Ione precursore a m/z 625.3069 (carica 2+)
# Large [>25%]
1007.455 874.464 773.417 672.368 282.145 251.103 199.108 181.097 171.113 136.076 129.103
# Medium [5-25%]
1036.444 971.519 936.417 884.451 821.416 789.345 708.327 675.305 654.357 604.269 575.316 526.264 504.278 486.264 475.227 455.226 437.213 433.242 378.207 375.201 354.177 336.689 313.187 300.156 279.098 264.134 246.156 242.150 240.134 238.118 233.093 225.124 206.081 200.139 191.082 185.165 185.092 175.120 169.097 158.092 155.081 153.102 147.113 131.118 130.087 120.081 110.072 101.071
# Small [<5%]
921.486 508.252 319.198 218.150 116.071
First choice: DYPTTPAANTAK
P(correct): 99%
Modified residues: none
Monoisotopic mass: 1248.5986 Da
Protein: Cell division coordinator CpoB (cpoB, A0ABR4RHQ8)
Residues: 211-222
Order taken from the database: D1-Y2
Peak labels: y1+ = 147.113, y2+ = 218.150, y3+ = 319.198, y4+ = 433.242, y5+ = 504.278, y6+ = 575.316, y7+ = 672.368, y7++ = 336.689, y8+ = 773.417, y9+ = 874.464, y10+ = 971.519, y10++ = 486.264, b2+ = 279.098, b6+ = 675.305, y1-H2O+ = 129.103, y1-NH3+ = 130.087, y2-H2O+ = 200.139, y7-H2O+ = 654.357, y8-H2O++ = 378.207, a2+ = 251.103, PA internal = 169.097, PT-CO internal = 171.113, PT-H2O internal = 181.097, PT internal = 199.108, PAA internal = 240.134, PTT-H2O internal = 282.145, PTT internal = 300.156, PAAN internal = 354.177, PAANT internal = 455.226, PAANTA internal = 526.264, immonium Y = 136.076
Apparently also in the isolation window: IQAFNAENGER, 2+, precursor 624.80. Ions: y1+ = 175.120, b2+ = 242.150, b3+ = 313.187, y4+ = 475.227, y5+ = 604.269, y7+ = 789.345, y8+ = 936.417, y9+ = 1007.455

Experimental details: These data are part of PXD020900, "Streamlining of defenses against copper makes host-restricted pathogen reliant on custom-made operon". The analysed material came from Bordetella bronchiseptica. Experimental condition: material: cells; medium: Stainer-Scholte medium. Digestion was done with trypsin. Tandem mass spectra were obtained on Q Exactive.